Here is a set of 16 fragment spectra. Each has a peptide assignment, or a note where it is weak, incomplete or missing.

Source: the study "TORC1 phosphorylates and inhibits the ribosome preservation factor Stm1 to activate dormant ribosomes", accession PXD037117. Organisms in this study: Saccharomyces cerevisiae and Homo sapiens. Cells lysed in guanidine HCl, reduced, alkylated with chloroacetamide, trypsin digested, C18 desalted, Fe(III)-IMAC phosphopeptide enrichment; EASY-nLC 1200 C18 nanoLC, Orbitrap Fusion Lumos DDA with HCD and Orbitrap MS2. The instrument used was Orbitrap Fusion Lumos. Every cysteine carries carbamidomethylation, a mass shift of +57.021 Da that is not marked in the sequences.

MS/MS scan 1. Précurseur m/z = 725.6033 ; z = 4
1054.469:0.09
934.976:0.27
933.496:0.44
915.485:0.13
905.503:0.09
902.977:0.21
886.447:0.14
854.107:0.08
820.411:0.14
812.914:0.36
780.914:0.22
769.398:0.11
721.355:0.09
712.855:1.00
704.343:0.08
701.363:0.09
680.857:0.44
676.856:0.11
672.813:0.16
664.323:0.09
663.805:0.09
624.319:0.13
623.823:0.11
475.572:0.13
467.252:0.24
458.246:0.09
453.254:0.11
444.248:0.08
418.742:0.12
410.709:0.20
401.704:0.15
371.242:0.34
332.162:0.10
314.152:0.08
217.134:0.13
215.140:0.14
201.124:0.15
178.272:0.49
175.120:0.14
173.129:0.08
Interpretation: no peptide assigned
Observed mass: 2898.384 Da

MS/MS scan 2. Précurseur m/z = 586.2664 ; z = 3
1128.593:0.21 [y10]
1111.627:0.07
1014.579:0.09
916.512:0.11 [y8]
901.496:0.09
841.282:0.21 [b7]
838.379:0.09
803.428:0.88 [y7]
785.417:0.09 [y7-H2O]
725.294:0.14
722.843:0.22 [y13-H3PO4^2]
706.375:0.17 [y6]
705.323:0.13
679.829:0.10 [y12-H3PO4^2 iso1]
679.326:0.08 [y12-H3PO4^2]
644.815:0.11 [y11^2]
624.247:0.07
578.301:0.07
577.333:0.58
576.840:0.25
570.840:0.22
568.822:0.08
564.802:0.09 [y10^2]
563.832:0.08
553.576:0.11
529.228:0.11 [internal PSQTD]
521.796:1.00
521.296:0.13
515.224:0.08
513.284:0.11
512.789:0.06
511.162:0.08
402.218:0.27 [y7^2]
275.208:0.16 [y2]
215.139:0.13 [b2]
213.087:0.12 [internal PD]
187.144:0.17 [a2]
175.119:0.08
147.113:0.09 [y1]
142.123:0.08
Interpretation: LTSS[Phospho]CPDLPSQTDKK
Certainty: 80%
Runners-up: LTS[Phospho]SCPDLPSQTDKK, probability 15%
Observed mass: 1755.777 Da

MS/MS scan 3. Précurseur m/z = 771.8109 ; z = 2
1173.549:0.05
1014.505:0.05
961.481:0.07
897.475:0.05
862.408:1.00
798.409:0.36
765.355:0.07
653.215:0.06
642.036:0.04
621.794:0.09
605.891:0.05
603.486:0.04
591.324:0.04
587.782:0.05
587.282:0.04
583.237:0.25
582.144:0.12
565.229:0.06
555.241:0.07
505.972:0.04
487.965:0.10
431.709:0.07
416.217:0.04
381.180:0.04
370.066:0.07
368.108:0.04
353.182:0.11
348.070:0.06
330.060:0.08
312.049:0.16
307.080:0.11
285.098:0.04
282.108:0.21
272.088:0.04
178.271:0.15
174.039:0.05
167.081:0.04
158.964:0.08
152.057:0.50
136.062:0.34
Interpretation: none found
Observed mass: 1541.607 Da

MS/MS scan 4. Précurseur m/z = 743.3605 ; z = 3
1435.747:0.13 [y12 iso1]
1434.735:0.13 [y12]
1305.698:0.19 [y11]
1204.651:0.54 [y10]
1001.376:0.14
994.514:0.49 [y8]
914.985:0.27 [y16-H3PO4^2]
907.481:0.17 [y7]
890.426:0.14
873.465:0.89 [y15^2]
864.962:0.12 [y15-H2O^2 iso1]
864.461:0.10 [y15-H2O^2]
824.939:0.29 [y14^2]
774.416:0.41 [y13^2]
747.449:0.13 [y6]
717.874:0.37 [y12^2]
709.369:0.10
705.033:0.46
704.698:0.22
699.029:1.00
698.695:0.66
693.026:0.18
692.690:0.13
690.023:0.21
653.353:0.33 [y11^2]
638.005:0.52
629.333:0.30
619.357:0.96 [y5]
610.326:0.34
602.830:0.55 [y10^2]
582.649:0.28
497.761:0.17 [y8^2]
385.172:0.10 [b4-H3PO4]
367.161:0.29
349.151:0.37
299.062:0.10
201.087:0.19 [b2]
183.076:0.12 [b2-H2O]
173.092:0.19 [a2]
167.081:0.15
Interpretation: EATT[Phospho]PTIETPISCKPSLFR
Certainty: 95%
Mass error: +0.0 ppm | Share of listed intensity explained: 55% | Observed mass: 2227.060 Da

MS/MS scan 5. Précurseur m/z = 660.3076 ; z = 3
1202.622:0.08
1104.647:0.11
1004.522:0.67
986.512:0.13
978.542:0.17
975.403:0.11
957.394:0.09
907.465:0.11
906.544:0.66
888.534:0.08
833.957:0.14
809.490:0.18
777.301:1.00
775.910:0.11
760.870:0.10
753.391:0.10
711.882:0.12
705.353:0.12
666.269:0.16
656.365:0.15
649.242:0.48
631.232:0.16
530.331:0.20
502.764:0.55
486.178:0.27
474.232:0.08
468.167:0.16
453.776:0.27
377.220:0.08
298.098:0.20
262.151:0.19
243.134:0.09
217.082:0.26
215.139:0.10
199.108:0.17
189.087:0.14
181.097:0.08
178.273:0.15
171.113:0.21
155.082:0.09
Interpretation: unassigned
Observed mass: 1977.901 Da

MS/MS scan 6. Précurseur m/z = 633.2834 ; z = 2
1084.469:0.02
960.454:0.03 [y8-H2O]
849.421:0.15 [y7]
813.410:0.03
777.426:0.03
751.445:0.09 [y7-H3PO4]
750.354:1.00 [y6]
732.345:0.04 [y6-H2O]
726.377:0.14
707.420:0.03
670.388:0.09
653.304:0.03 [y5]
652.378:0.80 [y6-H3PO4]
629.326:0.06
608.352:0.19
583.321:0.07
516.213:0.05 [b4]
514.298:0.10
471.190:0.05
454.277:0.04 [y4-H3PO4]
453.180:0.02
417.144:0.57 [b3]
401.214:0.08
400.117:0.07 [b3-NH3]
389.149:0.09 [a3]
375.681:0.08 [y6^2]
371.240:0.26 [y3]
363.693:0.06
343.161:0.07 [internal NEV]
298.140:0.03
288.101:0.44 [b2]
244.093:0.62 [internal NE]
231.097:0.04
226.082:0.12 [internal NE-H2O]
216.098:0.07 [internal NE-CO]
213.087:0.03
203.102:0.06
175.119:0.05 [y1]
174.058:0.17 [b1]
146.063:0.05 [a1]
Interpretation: [Acetyl]-MNEVPTT[Phospho]PVR
Certainty: 98%
Mass error: -0.0 ppm | Share of listed intensity explained: 81% | Observed mass: 1264.552 Da

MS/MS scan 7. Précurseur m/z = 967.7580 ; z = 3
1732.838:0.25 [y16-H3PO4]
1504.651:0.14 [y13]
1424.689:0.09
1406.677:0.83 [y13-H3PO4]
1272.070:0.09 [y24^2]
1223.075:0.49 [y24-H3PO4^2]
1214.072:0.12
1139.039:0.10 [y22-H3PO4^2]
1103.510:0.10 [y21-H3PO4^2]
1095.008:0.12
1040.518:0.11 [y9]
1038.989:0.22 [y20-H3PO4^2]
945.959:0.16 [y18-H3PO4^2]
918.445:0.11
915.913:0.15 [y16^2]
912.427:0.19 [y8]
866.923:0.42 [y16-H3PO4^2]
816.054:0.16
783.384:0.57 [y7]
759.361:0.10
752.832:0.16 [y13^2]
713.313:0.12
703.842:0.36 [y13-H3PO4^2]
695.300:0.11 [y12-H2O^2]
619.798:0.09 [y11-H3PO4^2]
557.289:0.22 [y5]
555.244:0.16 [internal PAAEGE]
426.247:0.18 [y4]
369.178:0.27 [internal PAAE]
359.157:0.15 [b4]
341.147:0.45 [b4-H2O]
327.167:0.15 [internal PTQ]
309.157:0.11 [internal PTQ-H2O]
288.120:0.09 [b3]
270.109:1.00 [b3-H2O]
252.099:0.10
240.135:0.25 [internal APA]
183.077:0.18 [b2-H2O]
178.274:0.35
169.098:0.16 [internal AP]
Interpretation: [Acetyl]-SASAPAAEGEGTPTQPAS[Phospho]EKEPEMPGPR
Certainty: 99%
Mass error: -0.5 ppm | Share of listed intensity explained: 86% | Observed mass: 2900.252 Da

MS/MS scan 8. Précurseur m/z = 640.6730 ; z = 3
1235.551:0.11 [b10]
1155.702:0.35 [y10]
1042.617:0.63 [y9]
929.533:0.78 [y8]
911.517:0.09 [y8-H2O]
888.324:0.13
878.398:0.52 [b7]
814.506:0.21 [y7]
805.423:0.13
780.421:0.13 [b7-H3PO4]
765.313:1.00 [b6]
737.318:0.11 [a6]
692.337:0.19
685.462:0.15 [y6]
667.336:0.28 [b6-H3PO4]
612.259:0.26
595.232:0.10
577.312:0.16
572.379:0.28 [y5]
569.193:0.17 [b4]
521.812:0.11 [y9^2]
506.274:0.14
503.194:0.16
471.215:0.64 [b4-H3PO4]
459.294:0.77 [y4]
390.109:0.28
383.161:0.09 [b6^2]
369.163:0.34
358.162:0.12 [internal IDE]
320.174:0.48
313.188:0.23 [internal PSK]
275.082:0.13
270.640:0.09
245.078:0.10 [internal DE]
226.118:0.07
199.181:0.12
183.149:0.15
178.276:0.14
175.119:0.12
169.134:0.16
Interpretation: RCAT[Phospho]PVIIDEILPSKK
Certainty: 99%
Mass error: +1.1 ppm | Share of listed intensity explained: 67% | Observed mass: 1918.997 Da

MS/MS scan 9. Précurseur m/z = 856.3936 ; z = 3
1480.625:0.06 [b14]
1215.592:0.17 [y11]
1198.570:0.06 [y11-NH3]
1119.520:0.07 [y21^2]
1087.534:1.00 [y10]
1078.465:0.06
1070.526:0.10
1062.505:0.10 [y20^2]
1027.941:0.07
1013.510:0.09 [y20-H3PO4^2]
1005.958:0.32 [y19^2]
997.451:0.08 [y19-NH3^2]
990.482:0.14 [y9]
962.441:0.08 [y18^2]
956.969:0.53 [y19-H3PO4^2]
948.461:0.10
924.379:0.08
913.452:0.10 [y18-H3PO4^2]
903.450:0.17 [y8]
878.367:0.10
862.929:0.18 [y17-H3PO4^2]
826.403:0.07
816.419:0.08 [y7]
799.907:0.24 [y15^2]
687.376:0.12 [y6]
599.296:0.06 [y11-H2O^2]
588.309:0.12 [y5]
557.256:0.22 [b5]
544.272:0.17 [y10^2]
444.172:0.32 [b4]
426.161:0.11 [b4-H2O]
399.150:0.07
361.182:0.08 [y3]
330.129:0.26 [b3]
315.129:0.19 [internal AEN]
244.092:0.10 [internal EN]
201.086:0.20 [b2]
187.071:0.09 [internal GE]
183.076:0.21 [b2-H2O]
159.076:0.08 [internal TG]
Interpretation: [Acetyl]-SAENISTGS[Phospho]PTGKQPSSEVNLGER
Certainty: 98%
Mass error: +1.6 ppm | Share of listed intensity explained: 90% | Observed mass: 2566.159 Da

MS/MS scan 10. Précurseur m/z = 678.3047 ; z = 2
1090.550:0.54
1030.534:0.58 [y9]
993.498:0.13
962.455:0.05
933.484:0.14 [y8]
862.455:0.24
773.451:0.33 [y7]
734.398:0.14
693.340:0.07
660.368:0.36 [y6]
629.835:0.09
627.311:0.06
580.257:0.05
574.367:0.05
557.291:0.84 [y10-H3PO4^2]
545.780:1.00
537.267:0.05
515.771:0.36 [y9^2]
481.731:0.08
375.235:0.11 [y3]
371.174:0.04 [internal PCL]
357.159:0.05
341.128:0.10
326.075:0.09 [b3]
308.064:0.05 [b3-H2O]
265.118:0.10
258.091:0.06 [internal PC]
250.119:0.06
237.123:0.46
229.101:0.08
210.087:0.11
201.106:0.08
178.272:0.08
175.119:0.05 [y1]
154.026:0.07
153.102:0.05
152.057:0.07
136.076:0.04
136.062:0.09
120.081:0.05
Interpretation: GST[Phospho]PCLIGDSIR
Certainty: 95%
Runners-up: GS[Phospho]TPCLIGDSIR, probability 5%
Mass error: -0.3 ppm | Share of listed intensity explained: 43% | Observed mass: 1354.595 Da

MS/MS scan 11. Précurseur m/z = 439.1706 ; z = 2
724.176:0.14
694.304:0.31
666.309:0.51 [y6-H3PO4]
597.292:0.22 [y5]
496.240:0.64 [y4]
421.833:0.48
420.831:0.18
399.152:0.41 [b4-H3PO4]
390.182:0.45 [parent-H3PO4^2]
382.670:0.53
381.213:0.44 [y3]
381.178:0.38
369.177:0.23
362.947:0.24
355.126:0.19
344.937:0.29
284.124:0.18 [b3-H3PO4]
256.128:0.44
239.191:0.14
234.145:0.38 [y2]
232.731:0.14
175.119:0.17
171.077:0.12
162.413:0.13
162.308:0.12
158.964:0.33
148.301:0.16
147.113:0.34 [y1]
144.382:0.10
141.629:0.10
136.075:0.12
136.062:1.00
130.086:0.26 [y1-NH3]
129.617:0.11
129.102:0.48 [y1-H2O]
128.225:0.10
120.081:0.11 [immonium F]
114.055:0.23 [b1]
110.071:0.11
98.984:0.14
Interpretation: [Acetyl]-AS[Phospho]TDFSK
Certainty: 95%
Mass error: +0.0 ppm | Share of listed intensity explained: 42% | Observed mass: 876.327 Da

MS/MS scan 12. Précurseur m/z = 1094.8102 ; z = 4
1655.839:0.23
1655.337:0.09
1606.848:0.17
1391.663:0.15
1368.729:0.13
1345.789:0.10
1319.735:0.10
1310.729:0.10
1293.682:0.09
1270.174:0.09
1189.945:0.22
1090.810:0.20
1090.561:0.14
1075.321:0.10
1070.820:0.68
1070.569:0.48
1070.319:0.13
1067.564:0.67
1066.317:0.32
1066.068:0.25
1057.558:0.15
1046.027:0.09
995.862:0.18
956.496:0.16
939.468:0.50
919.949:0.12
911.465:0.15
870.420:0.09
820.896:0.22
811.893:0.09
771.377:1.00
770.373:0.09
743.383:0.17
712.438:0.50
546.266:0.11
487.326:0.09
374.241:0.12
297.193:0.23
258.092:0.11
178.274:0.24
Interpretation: no confident match
Observed mass: 4375.212 Da

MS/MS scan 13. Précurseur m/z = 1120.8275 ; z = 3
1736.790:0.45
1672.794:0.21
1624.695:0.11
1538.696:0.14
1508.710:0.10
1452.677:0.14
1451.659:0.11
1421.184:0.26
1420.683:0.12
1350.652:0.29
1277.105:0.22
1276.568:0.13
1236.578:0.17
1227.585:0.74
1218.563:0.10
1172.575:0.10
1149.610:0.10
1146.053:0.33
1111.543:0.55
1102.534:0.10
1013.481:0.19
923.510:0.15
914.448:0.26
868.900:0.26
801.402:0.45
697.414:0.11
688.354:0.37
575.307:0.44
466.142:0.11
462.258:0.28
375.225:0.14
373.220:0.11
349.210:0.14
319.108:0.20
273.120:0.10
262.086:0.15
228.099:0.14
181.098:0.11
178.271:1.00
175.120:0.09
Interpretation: unassigned
Observed mass: 3359.461 Da

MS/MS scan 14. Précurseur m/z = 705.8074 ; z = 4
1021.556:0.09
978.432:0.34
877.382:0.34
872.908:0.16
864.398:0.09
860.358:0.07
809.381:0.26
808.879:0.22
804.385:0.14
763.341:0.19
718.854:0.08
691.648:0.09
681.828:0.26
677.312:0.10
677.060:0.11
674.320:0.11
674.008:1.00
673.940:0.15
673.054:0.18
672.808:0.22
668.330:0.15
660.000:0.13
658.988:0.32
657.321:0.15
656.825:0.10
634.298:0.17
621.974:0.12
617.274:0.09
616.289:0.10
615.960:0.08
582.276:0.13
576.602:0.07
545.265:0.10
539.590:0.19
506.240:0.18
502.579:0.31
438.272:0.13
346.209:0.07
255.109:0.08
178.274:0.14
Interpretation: none found
Observed mass: 2819.200 Da

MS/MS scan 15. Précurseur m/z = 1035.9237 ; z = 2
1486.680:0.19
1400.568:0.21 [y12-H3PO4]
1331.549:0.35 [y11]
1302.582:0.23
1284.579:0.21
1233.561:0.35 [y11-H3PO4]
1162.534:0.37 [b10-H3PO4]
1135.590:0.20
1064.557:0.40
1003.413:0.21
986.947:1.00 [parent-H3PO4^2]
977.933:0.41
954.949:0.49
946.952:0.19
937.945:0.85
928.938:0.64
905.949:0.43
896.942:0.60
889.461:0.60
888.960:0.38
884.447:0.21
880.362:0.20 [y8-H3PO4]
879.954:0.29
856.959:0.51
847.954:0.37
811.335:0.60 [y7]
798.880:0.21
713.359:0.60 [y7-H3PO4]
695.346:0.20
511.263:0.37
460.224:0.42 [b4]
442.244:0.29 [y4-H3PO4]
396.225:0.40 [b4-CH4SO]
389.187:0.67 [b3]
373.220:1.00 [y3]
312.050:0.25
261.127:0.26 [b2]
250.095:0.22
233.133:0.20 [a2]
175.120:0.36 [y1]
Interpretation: M[Oxidation]LQAIS[Phospho]PKQS[Phospho]PSSS[Phospho]PTR
Certainty: 90%
Mass error: +1.6 ppm | Share of listed intensity explained: 46% | Observed mass: 2069.833 Da

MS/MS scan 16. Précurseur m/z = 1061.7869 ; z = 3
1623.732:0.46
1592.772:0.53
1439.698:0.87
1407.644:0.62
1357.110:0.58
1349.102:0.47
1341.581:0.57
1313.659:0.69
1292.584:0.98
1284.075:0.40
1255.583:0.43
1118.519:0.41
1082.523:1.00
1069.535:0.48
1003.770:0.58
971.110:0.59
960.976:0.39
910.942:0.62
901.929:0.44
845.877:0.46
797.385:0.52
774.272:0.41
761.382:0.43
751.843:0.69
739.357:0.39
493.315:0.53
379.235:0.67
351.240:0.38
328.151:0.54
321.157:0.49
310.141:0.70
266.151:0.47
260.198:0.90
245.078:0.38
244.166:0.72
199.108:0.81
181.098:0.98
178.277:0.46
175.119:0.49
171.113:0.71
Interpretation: no reliable match
Observed mass: 3182.339 Da